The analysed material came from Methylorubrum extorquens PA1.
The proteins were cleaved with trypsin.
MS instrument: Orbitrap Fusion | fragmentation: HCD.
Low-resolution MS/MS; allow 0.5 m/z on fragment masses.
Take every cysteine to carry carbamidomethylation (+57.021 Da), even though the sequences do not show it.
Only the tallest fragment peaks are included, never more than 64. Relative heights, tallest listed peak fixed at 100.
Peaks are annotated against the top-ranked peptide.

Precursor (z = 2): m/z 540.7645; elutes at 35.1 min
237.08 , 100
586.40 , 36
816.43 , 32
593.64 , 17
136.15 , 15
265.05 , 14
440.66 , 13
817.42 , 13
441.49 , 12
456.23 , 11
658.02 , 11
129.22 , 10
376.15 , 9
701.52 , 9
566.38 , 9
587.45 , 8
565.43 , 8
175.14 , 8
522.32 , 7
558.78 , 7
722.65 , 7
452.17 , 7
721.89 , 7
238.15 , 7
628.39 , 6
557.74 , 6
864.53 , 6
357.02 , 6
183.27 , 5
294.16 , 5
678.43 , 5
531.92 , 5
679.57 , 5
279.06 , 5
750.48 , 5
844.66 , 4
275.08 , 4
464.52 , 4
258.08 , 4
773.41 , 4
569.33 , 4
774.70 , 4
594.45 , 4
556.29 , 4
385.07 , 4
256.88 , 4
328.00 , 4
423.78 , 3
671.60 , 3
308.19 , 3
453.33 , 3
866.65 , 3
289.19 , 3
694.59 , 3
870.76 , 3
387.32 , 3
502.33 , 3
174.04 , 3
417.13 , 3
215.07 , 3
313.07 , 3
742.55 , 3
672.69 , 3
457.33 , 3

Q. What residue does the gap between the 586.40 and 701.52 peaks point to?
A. The interval measures 115.12 and matches aspartate (D), residue mass 115.03.

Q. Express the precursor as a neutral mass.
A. 1079.514 Da, i.e. (m/z − 1.00728) × 2.

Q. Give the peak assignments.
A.
m/z 237.08: a2
m/z 586.40: y5
m/z 816.43: y7
m/z 136.15: imm(Y)
m/z 265.05: b2
m/z 817.42: y7 isotope
m/z 376.15: y3
m/z 701.52: y6
m/z 587.45: y5 isotope
m/z 275.08: y2
m/z 569.33: y5-17

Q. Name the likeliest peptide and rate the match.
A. TYDDPLTQK (secure)

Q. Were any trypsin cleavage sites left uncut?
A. Missed sites: 0.

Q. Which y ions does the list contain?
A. y2, y3, y5, y6 and y7.